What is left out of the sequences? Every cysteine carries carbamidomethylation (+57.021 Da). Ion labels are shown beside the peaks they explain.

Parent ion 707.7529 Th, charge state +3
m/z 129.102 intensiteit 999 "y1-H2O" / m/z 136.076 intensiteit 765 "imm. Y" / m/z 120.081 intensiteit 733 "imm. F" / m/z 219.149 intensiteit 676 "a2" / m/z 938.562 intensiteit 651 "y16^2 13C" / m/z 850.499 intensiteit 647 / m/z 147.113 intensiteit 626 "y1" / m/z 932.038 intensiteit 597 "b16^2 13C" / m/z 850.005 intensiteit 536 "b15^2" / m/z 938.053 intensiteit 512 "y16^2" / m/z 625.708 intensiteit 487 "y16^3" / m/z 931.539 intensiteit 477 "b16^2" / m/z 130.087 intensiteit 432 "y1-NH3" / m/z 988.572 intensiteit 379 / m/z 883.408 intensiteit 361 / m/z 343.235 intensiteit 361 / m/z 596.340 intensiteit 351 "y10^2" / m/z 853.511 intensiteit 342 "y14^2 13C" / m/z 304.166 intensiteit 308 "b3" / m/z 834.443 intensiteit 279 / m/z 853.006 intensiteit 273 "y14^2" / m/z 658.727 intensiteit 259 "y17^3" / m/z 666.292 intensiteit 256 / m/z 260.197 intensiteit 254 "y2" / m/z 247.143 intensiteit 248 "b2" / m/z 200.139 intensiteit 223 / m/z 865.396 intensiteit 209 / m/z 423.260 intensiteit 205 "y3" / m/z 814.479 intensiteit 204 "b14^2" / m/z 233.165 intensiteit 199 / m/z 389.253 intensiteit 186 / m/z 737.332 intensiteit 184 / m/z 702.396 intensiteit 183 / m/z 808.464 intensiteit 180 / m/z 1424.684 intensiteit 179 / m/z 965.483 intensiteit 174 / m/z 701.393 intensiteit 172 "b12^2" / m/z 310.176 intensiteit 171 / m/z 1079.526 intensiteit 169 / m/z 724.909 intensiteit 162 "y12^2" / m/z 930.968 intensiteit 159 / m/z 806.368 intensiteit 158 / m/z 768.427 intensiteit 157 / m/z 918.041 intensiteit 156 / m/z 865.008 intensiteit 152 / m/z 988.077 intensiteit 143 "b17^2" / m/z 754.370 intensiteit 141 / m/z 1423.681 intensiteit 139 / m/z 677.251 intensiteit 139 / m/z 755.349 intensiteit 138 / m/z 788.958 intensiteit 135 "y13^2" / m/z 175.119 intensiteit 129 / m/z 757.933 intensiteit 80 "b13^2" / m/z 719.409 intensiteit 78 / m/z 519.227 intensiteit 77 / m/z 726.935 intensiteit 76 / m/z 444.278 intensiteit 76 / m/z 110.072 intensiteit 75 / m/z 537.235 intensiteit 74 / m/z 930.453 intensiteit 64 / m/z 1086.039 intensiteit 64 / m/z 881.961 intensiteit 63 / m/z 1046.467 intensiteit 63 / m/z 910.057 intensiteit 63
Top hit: FVGIKKKEERADLIAYLK
P(correct): 99%
Modifications: none; Chemical formula: C99H165N25O26; Theoretical neutral mass: 2120.2358 Da; Bonds covered: 13 of 17; Source protein: Cytochrome c (CYCS, P99999); Species: Homo sapiens; Neutral mass: 2120.237 Da; Residues the ladder does not order: K7-E8, E9-D12

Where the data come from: The sample analysed here came from Homo sapiens. Tandem mass spectra were obtained by HCD.